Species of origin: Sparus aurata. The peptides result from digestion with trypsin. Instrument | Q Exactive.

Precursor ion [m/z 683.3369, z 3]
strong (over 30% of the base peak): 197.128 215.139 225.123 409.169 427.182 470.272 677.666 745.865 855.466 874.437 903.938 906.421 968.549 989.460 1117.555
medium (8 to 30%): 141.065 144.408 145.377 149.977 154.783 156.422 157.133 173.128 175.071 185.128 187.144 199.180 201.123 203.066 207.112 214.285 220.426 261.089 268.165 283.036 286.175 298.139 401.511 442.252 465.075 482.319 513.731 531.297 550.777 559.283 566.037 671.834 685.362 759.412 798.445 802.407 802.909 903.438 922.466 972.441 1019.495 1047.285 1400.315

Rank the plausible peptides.
ELDSLMEIKDDLDRNNK (secure)

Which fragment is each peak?
a2 (215.14), b2-H2O (225.12), b4-H2O (427.18), y4 (531.30), y9²⁺ (559.28), y11-NH3²⁺ (671.83), precursor-NH3³⁺ (677.67), y12²⁺ (745.87), y6 (759.41), y13²⁺ (802.41), y13²⁺ M+1 (802.91), y7 (874.44), y15²⁺ (903.44), y15²⁺ M+1 (903.94), y8-NH3 (972.44), y8 (989.46), y9 (1117.56)
Likely co-fragmented peptide: LATLLGLQSPPTR (2+, m/z 683.91): b2 (185.13), b3 (286.18), y4 (470.27), y6 (685.36), y7 (798.45), y8 (855.47), y9 (968.55)